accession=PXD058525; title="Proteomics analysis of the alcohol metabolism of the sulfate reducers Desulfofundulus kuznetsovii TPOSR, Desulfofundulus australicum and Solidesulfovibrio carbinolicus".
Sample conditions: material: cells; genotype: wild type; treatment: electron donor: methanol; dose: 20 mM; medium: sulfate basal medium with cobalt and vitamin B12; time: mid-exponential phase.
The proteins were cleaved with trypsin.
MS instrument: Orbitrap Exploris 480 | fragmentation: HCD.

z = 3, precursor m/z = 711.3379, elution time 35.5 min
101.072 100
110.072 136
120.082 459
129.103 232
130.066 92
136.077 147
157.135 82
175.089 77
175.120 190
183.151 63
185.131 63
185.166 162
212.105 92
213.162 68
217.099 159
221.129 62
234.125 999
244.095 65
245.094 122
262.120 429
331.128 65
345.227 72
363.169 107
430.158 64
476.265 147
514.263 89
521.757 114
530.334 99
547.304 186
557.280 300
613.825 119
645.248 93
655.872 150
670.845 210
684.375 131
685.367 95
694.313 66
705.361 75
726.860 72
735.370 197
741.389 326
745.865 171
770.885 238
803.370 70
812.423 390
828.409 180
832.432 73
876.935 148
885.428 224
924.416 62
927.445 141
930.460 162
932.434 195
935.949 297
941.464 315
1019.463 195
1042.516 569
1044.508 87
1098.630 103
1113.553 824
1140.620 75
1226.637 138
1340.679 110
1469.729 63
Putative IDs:
1. NFTNDAENIATEAGHAMAVR [secure, 99%]
PTMs: none | Formula: C88H138N28O32S | Calculated monoisotopic mass: 2130.9753 Da | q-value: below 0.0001 | Source protein: Ribonucleoside triphosphate reductase (C3Y92_01000, A0A4P6HQ04) | Protein positions: 520-539
Matched peaks: 175.120 = y1, 345.227 = y3, 476.265 = y4, 547.304 = y5, 684.375 = y6, 741.389 = y7, 812.423 = y8, 941.464 = y9, 1042.516 = y10, 521.757 = y10(2+), 1113.553 = y11, 557.280 = y11(2+), 1226.637 = y12, 613.825 = y12(2+), 1340.679 = y13, 670.845 = y13(2+), 1469.729 = y14, 735.370 = y14(2+), 770.885 = y15(2+), 828.409 = y16(2+), 885.428 = y17(2+), 935.949 = y18(2+), 262.120 = b2, 363.169 = b3, 1019.463 = b9, 726.860 = y14-17(2+), 927.445 = y18-17(2+), 245.094 = b2-17, 234.125 = a2, 157.135 = internal IA-28, 185.131 = internal IA, 244.095 = internal EN, 331.128 = internal TND, 430.158 = internal NDAE, 110.072 = imm H, 120.082 = imm F